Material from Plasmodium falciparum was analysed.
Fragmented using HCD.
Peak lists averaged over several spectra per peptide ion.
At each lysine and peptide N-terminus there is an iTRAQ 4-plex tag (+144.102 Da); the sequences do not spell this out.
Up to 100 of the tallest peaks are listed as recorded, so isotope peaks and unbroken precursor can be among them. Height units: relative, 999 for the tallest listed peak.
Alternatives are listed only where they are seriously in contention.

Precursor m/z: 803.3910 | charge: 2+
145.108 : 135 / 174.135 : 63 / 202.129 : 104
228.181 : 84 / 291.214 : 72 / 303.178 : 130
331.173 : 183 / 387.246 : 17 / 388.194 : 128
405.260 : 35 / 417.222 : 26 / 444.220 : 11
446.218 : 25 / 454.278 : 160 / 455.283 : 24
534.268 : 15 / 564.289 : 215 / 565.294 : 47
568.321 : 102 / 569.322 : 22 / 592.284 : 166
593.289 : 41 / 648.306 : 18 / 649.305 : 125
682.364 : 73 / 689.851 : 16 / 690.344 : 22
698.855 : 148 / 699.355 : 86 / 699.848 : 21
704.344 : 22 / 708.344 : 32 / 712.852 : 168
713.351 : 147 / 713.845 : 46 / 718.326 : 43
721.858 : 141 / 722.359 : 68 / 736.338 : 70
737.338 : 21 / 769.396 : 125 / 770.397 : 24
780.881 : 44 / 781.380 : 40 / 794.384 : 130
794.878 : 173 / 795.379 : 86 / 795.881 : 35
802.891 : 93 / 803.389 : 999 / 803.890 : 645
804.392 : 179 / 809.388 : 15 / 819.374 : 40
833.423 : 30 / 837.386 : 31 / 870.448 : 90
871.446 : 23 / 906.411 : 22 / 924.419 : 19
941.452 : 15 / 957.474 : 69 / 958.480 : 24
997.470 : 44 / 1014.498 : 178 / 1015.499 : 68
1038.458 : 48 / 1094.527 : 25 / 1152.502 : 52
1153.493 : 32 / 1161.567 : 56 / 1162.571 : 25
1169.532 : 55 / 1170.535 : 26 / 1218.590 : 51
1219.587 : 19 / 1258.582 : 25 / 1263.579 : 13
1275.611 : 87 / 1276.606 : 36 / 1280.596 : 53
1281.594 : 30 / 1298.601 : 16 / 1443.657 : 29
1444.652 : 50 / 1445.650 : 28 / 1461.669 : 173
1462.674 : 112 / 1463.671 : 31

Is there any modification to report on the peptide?
No, none.

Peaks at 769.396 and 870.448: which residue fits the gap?
Taking the difference yields 101.052, in agreement with threonine (T), residue mass 101.048.

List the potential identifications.
GEGGFGSTSNNKY
P(correct): 99%
Also possible: none in contention

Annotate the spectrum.
803.389 -> precursor++, 803.890 -> precursor++ iso1, 564.289 -> a5+, 331.173 -> b2+, 804.392 -> precursor++ iso2, 1014.498 -> y8+, 794.878 -> precursor-NH3++, 712.852 -> b12++, 592.284 -> b5+, 454.278 -> y2+, 713.351 -> b12++ iso1, 145.108 -> cleaved tag, 794.384 -> precursor-H2O++, 303.178 -> a2+, 388.194 -> b3+, 649.305 -> b6+, 769.396 -> y5+, 202.129 -> b1+, 568.321 -> y3+, 870.448 -> y6+, 1275.611 -> y11+, 795.379 -> precursor-NH3++ iso1, 682.364 -> y4+, 736.338 -> b7+, 957.474 -> y7+, 1015.499 -> y8+ iso1, 174.135 -> a1+, 1161.567 -> y9+, 1152.502 -> b11+, 1218.590 -> y10+, 1038.458 -> b10+, 565.294 -> a5+ iso1, 713.845 -> b12++ iso2, 997.470 -> y8-NH3+, 718.326 -> b7-H2O+, 593.289 -> b5+ iso1, 819.374 -> b8-H2O+, 1276.606 -> y11+ iso1, 795.881 -> precursor-NH3++ iso2, 708.344 -> a7+, 1153.493 -> b11+ iso1, 837.386 -> b8+, 1258.582 -> y11-NH3+, 1162.571 -> y9+ iso1, 770.397 -> y5+ iso1, 958.480 -> y7+ iso1, 455.283 -> y2+ iso1, 871.446 -> y6+ iso1, 704.344 -> b12-NH3++, 569.322 -> y3+ iso1, 906.411 -> b9-H2O+, 737.338 -> b7+ iso1, 1219.587 -> y10+ iso1, 924.419 -> b9+, 387.246 -> int NK, 809.388 -> a8+

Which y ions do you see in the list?
y2, y3, y4, y5, y6, y7, y8, y9, y10 and y11.

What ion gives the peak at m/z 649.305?
It is b6+ at m/z 649.305: the first 6 residues (GEGGFG), charge 1+.

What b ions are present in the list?
b1, b2, b3, b5, b6, b7, b8, b9, b10, b11 and b12.